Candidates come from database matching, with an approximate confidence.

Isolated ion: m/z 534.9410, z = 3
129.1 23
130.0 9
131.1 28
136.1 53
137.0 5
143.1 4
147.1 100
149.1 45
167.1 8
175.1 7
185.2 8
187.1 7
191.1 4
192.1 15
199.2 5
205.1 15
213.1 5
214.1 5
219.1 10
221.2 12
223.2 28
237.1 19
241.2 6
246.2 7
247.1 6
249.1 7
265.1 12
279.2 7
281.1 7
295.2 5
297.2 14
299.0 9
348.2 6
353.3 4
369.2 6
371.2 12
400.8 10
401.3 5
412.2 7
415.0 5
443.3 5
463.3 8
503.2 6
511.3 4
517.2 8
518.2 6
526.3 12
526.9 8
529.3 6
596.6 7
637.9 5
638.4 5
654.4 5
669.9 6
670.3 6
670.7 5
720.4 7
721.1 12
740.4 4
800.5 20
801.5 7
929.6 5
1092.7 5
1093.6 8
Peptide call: YTM(+15.99)VYEPDKTLVK (confidence 99%)
Modified residues: oxidation on M3; Chemical formula: C73H115N15O23S; Calculated mass: 1601.8011 Da; Error: +0.0 ppm; Explained intensity: 40%; Bonds covered: 7 of 12; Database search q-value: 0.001; Organism: Mus musculus
Interpreted peaks: 147.1 is y1, 246.2 is y2, 800.5 is y7, 400.8 is y7++, 929.6 is y8, 1092.7 is y9, 669.9 is y11++, 265.1 is b2, 412.2 is b3, 511.3 is b4, 129.1 is y1-H2O, 443.3 is y4-NH3, 237.1 is a2, 136.1 is immonium Y, 801.5 is y7 isotope

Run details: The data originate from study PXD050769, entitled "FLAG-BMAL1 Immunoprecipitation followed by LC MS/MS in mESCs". The sample derives from Mus musculus. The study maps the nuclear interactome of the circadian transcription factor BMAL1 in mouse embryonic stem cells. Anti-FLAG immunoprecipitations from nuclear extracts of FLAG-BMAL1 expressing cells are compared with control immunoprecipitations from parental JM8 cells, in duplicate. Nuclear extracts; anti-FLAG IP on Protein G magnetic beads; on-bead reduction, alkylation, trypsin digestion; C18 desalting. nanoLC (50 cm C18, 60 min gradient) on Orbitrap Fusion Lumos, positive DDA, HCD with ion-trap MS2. Conditions of this sample: strain: embryonic stem cells; material: nuclear extract; genotype: FLAG-BMAL1 expressing; treatment: anti-FLAG immunoprecipitation; extract: anti-FLAG pull-down, on-bead tryptic digest. Protein digestion was performed with trypsin. The experiment used HCD for fragmentation. MS2 resolution: low (0.5 m/z tolerance).